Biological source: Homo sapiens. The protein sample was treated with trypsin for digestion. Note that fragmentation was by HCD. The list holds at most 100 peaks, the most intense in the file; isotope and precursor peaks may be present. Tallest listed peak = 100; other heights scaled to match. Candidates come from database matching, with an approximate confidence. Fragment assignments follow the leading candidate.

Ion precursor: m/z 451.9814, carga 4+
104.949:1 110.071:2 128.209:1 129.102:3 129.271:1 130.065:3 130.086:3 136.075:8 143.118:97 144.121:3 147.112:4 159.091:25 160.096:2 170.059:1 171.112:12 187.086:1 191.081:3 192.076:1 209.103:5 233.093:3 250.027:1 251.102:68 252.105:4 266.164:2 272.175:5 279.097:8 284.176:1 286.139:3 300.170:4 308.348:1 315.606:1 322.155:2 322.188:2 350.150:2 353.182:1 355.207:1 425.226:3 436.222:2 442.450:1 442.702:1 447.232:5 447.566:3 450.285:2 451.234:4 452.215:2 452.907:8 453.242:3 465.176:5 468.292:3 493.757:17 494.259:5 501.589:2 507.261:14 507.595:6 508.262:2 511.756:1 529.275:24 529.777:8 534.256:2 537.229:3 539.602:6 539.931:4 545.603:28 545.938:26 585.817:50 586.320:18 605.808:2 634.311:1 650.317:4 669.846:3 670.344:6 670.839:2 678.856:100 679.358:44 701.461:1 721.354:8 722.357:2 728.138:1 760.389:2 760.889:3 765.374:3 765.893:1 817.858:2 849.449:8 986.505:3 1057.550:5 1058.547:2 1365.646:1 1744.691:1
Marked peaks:
- y11^2, 678.856
- a2, 143.118
- internal DY-CO, 251.102
- y10^2, 585.817
- y11^2 iso1, 679.358
- y13^3, 545.603
- y13^3 iso1, 545.938
- imm(W), 159.091
- y9^2, 529.275
- y10^2 iso1, 586.320
- y8^2, 493.757
- y12^3, 507.261
- b2, 171.112
- y7, 849.449
- internal DY, 279.097
- imm(Y), 136.075
- y9^2 iso1, 529.777
- y6, 721.354
- y11-NH3^2, 670.344
- y12^3 iso1, 507.595
- y8^2 iso1, 494.259
- y9, 1057.550
- internal DYW, 465.176
- internal AH, 209.103
- internal WL-CO, 272.175
- y1, 147.112
- y5, 650.317
- internal DY-CO iso1, 252.105
- internal WL, 300.170
- y8, 986.505
- y7^2, 425.226
- y1-H2O, 129.102
- b13^2, 765.374
- y4, 537.229
- b3, 286.139
- a2 iso1, 144.121
- y11-H2O^2, 669.846
- y1-NH3, 130.086
- y12^2 iso1, 760.889
- internal LAH, 322.188
- y12^2, 760.389
- internal YW-CO, 322.155
- internal WLAH, 508.262
- internal YW, 350.150
- imm(H), 110.071
- y9 iso1, 1058.547
- y6 iso1, 722.357
- imm(W) iso1, 160.096
- y9^3, 353.182
Top hit: GIDYWLAHKALC(cam)TEK
Certainty: 99%
Modifications: carbamidomethylation on C12
Elemental formula: C82H125N21O23S
Calculated monoisotopic mass: 1803.8978 Da
Error: -0.7 ppm
Matched intensity: 89%
Backbone bonds with an ion: 12 of 14
Source protein: Alpha-lactalbumin (LALBA, P00709)
Protein positions: 119-133
Organism: Homo sapiens